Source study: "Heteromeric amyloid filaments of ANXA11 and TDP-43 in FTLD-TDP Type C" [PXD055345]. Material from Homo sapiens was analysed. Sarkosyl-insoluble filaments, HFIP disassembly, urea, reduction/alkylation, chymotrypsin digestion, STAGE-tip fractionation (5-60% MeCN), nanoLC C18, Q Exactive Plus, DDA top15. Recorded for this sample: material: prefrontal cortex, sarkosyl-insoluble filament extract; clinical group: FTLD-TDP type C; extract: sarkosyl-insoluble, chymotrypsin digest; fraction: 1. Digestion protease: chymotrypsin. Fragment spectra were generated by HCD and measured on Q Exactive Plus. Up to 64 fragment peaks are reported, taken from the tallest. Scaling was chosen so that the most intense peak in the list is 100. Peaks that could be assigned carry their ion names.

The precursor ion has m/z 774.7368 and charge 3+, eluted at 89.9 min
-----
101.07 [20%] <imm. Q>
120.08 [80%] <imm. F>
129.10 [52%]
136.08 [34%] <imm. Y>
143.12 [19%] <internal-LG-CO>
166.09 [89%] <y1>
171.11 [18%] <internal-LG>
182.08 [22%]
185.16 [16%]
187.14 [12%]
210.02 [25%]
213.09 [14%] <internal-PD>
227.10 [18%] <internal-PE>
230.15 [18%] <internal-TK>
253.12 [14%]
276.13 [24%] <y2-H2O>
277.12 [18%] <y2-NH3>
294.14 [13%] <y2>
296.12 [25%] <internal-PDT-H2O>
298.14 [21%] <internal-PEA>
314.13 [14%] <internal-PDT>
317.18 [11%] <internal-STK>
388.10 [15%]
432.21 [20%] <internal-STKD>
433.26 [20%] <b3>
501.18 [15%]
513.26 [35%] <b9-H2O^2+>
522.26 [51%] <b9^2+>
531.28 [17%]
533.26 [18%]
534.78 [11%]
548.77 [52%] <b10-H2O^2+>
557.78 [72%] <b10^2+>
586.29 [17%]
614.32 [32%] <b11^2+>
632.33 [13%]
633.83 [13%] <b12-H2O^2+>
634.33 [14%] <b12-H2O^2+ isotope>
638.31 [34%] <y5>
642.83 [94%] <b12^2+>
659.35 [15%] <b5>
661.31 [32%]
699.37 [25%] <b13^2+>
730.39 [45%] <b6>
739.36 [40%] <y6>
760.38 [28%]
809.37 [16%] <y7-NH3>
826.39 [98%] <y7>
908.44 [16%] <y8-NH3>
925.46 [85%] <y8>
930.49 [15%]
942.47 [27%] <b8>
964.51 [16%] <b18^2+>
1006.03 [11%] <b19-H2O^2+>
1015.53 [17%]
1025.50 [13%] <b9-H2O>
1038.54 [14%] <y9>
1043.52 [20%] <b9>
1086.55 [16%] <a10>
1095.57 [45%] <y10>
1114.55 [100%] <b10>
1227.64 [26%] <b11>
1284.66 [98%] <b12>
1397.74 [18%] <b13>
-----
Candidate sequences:
- LYRPEAPDTALGIVSTKDTQF (confidence 99%)
Precursor error: -0.8 ppm; Share of listed intensity explained: 83%; Backbone bonds with an ion: 15 of 20; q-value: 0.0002; Organism: Homo sapiens; Neutral mass: 2321.189 Da; Residues whose order the peaks leave open: L1-R3, P4-E5, P7-D8, K17-D18